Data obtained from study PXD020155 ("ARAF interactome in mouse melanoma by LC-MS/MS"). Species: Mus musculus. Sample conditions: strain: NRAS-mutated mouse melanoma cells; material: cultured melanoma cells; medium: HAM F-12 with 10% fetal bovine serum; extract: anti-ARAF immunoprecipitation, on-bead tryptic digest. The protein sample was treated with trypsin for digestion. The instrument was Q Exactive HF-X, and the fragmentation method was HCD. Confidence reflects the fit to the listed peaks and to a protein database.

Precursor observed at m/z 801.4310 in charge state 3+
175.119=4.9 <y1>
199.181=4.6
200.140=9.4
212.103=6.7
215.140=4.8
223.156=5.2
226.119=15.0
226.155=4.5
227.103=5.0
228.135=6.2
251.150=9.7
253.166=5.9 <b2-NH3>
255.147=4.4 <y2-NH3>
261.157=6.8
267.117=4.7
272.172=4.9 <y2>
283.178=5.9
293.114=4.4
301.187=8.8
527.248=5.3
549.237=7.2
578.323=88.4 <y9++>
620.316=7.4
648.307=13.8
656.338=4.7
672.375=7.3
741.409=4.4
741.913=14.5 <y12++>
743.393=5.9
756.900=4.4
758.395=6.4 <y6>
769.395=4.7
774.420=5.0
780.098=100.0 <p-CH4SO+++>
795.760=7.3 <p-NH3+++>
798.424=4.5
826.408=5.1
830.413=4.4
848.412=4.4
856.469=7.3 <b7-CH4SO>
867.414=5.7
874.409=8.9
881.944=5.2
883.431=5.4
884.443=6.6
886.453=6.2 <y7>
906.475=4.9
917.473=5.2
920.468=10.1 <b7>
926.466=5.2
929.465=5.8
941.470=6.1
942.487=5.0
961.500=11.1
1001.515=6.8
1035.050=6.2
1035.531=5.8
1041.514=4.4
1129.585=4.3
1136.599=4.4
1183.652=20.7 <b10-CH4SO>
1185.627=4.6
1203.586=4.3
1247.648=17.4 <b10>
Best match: IRFM[Oxidation]LQDVLDLRQSNWVPR
Certainty: 90%
Could also be: none close
Modifications: oxidation on M4
Precursor error: +1.0 ppm
Share of listed intensity explained: 49%
Protein: Eukaryotic translation initiation factor 4 gamma 1 (Eif4g1, Q6NZJ6)
Species: Mus musculus
Residues the ladder does not order: I1-D7, V8-D10, L11-R12, S14-V17